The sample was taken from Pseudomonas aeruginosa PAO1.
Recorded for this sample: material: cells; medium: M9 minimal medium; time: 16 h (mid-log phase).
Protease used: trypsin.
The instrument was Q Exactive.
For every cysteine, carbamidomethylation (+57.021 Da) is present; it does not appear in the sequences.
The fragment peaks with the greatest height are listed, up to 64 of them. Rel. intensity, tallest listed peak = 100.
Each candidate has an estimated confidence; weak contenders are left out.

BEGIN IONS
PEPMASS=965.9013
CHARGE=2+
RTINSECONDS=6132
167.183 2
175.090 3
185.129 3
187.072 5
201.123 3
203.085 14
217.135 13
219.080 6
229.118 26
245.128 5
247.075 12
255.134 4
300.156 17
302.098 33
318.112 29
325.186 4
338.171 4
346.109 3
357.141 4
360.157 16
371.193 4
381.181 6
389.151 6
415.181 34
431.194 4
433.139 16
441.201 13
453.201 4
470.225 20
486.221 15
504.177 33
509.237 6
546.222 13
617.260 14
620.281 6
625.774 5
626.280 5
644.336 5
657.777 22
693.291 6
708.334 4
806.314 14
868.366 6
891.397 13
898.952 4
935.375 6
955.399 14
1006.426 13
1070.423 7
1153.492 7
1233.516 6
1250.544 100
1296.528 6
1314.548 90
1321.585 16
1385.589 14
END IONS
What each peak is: y3 +SM[+15.9949]K at 381.181, y4 +Q at 509.237, y6 +AQ at 708.334, y7 +C at 868.366, y8 +S at 955.399, y9 +D at 1070.423, y11 +PF at 1314.548, y11^2 at 657.777, y12 +A at 1385.589, y12^2 at 693.291, b2 +LD at 229.118, b3 +A at 300.156, b4 +D at 415.181, b5 +M at 546.222, b6 +A at 617.260, y6-CH4SO at 644.336, y8-CH4SO at 891.397, y9-CH4SO at 1006.426, y10-CH4SO at 1153.492, y11-CH4SO at 1250.544, y11-H2O at 1296.528, y11-CH4SO^2 at 625.774, y12-CH4SO at 1321.585, a2 at 201.123, DAD internal at 302.098, ADM internal at 318.112, PFD internal at 360.157, ADMA internal at 389.151, APFD internal at 431.194, DADM internal at 433.139, y11-CH4SO^2 M+1 at 626.280
Candidate sequences:
#1 LDADMAPFDSCAQQSM[+15.9949]K (confident)
Modifications: oxidation on M16
Monoisotopic mass: 1929.7907 Da
Mass error: -1.4 ppm
Bond coverage: 11 of 16
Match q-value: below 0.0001
Protein match: Probable sugar-binding periplasmic protein (PA3190, Q9HZ48)
Position in protein: 344-360